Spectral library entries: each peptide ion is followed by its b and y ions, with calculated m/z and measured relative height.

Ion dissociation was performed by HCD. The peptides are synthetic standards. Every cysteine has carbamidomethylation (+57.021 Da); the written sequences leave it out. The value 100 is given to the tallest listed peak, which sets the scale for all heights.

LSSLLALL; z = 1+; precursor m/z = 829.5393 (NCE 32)
201.123	51	b2
245.186	39	y2
288.155	84	b3
401.239	96	b4
514.324	25	b5
585.361	100	b6
698.445	35	b7

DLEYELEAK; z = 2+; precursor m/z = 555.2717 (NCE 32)
147.113	15	y1
218.150	38	y2
229.118	81	b2
347.193	24	y3
358.161	21	b3
376.695	2	y6++
460.277	36	y4
521.224	2	b4
589.319	35	y5
650.267	1	b5
752.383	94	y6
881.425	100	y7

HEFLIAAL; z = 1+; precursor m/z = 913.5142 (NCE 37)
203.139	2	y2
267.109	100	b2
414.177	75	b3
527.261	35	b4
640.345	6	b5
711.382	2	b6

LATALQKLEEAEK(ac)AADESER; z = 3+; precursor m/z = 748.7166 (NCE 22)
175.119	11	y1
185.128	56	b2
286.176	4	b3
304.162	11	y2
357.213	4	b4
391.194	19	y3
474.225	18	y8++
520.236	19	y4
538.746	14	y9++
574.265	5	y10++
584.832	4	b11++
598.356	6	b6
635.263	48	y5
649.354	16	b12++
706.300	100	y6
734.406	47	b13++
769.925	34	b14++
777.337	95	y7
805.443	13	b15++
839.535	6	b8
887.926	12	y15++
947.443	32	y8
968.578	8	b9
1030.511	18	y18++
1097.620	7	b10
1168.657	14	b11

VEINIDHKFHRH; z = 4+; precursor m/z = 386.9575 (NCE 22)
156.077	5	y1
225.122	5	y3++
229.118	27	b2
287.825	14	y6+++
298.656	2	y4++
312.178	2	y2
342.202	2	b3
362.704	7	y5++
363.862	2	y8+++
401.876	15	y9+++
431.233	39	y6++
439.571	100	y10+++
449.237	5	y3
456.245	5	b4
482.585	49	y11+++
488.747	37	y7++
545.289	32	y8++
596.305	5	y4
602.310	78	y9++
658.852	2	y10++

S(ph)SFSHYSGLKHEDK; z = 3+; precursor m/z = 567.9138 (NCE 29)
147.113	50	y1
262.140	61	y2
264.624	27	y4++
328.672	15	y5++
391.182	8	y3
457.241	19	y8++
528.241	67	y4
538.772	37	y9++
607.302	56	y10++
650.818	100	y11++
656.336	22	y5
724.352	52	y12++
826.442	24	y7
913.474	26	y8
1076.537	14	y9

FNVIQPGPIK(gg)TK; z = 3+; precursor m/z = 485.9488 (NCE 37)
147.113	39	y1
248.160	14	y2
262.119	100	b2
350.721	15	y5++
361.187	74	b3
427.758	13	y7++
474.271	22	b4
490.298	65	y3
602.330	11	b5
603.382	20	y4
700.435	59	y5
757.457	34	y6
854.509	44	y7

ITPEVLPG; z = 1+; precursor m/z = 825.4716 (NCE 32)
173.092	51	y2
215.139	12	b2
286.176	25	y3
441.234	31	b4
540.303	100	b5
611.340	12	y6
653.387	32	b6

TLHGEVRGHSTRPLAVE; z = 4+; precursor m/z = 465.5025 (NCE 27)
148.060	49	y1
215.139	3	b2
247.129	6	y2
352.198	6	b3
397.219	2	b7++
494.260	2	b9++
505.275	2	y9++
514.615	7	b14+++
528.303	3	y5
538.294	100	b15+++
548.957	10	y15+++
571.317	72	b16+++
793.432	1	b7
806.937	13	b15++

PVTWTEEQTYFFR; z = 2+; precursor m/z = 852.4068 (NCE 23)
175.119	10	y1
197.128	54	b2
298.176	58	b3
322.187	14	y2
469.256	23	y3
484.255	21	b4
585.303	14	b5
610.783	2	y9++
632.319	16	y4
703.822	6	y10++
714.346	10	b6
733.367	17	y5
754.346	26	y11++
803.880	3	y12++
843.388	100	b7
861.425	21	y6
971.447	6	b8
990.468	27	y7
1072.495	5	b9
1119.510	34	y8
1220.558	54	y9
1235.558	4	b10
1382.626	3	b11
1406.638	31	y10
1507.685	54	y11
1606.754	3	y12

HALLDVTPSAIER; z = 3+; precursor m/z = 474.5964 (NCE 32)
175.119	11	y1
209.103	22	b2
275.653	1	b5++
322.187	12	b3
336.687	37	y6++
375.711	7	b7++
387.211	2	y7++
417.246	7	y3
435.271	9	b4
488.283	18	y4
550.298	54	b5
575.315	47	y5
649.367	32	b6
672.367	100	y6
750.414	4	b7
773.415	4	y7

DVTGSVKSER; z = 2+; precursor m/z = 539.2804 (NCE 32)
175.119	13	y1
215.103	32	b2
316.150	7	b3
353.198	6	y6++
381.709	17	y7++
391.194	15	y3
432.233	100	y8++
481.767	17	y9++
519.289	22	y4
618.357	14	y5
705.389	20	y6
762.410	56	y7
863.458	87	y8

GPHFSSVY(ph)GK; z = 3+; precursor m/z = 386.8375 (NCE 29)
147.113	8	y1
155.081	3	b2
204.134	18	y2
273.620	3	y4++
292.140	7	b3
439.209	5	b4
447.164	100	y3
526.241	3	b5
546.232	14	y4
613.273	11	b6
633.264	5	y5
712.341	1	b7

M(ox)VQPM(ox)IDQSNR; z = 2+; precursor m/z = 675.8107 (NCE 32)
175.119	3	y1
247.111	25	b2
289.162	3	y2
375.170	45	b3
376.194	6	y3
440.203	1	y7++
488.729	22	y8++
504.252	18	y4
552.759	1	y9++
619.279	18	y5
732.363	10	y6
879.399	5	y7
976.452	100	y8
1104.510	13	y9
1203.579	1	y10